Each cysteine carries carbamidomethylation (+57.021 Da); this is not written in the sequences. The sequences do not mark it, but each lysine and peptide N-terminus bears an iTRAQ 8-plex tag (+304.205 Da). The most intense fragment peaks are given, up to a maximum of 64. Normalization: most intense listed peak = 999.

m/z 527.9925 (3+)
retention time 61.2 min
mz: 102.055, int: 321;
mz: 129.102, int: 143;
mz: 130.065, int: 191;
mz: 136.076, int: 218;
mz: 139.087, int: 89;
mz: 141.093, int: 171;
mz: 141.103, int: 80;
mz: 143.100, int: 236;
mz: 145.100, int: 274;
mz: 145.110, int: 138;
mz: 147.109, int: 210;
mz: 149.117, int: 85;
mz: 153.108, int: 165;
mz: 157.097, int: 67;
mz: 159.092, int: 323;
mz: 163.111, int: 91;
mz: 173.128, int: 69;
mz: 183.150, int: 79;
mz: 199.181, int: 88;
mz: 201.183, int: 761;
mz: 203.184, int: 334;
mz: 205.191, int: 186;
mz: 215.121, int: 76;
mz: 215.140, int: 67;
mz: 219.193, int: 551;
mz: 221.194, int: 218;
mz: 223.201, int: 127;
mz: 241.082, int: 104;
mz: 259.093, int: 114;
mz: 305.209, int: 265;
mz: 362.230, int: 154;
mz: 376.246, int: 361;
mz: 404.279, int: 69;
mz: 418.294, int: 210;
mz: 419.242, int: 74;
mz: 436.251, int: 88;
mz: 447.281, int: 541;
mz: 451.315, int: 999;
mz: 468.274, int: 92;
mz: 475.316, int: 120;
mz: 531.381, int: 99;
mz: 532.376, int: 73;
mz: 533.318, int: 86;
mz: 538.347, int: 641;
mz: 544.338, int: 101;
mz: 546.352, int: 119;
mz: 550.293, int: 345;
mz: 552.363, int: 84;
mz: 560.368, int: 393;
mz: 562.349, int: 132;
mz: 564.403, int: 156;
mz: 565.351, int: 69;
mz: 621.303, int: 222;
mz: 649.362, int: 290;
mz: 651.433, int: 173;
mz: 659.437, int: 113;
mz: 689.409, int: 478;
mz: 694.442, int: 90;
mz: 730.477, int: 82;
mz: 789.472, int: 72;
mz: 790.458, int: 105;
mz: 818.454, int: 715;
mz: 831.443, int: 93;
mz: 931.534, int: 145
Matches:
* AALQ(+0.98)ELLSK 0.99
Monoisotopic mass: 1580.9599 Da | Precursor mass error: -2.7 ppm | Protein: Small ribosomal subunit protein eS25 (RPS25, P62851) | Residues: 86-94 | Species: Homo sapiens | Neutral mass: 1580.956 Da | Residues the ladder does not order: none
Labelled peaks: 102.06: immonium E; 305.21: whole tag; 376.25: b1; 447.28: b2; 451.32: y1; 532.38: a3; 538.35: y2; 560.37: b3; 651.43: y3; 689.41: b4; 790.46: a5; 818.45: b5; 931.53: b6

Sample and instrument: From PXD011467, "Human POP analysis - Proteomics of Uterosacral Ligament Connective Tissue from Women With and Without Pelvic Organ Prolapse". Origin (species): Homo sapiens. Recorded for this sample: material: uterosacral ligament connective tissue. Proteolytic enzyme: trypsin. Acquisition was done on Q Exactive.